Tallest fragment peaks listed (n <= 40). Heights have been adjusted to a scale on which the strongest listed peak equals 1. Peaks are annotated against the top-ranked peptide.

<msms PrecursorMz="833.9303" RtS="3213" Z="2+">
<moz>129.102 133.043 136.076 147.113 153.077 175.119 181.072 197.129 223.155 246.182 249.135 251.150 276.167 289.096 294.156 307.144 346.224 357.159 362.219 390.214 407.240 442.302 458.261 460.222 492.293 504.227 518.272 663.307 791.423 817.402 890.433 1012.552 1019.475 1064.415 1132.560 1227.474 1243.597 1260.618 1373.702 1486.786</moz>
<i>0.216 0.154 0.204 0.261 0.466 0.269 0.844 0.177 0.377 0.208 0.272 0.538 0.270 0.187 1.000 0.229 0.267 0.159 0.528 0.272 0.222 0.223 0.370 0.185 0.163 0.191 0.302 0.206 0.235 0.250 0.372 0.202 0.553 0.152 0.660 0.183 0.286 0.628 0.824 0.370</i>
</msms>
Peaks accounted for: 175.119: y1+ +R, 276.167: y2+ +T, 663.307: y6+, 890.433: y8+ +NI, 1019.475: y9+ +E, 1132.560: y10+ +L, 1260.618: y11+ +Q, 1373.702: y12+ +L, 1486.786: y13+ +L, 181.072: b1+ +[Carbamyl]-H, 294.156: b2+ +L, 407.240: b3+ +L, 1243.597: y11-NH3+, 518.272: b4-NH3+, 153.077: a1+
Likeliest peptide: [Carbamyl]-HLLQLENINSGETR (confident, 99%)
Theoretical neutral mass: 1665.8434 Da
Precursor error: +1.6 ppm
Share of listed intensity explained: 54%
Protein match: Tyrosine-protein phosphatase non-receptor type 2 (PTPN2, P17706)
Residues: 157-170
Protein's organism: Homo sapiens
Observed mass: 1665.846 Da

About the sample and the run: Species sampled: Homo sapiens. The sample: clinical group: histologically normal; time: adult; material: CD4+ T cells; extract: basic reversed-phase peptide fractionation; method: basic reversed-phase fractionation, LTQ Orbitrap Elite; fraction: 11. Fragmentation = HCD.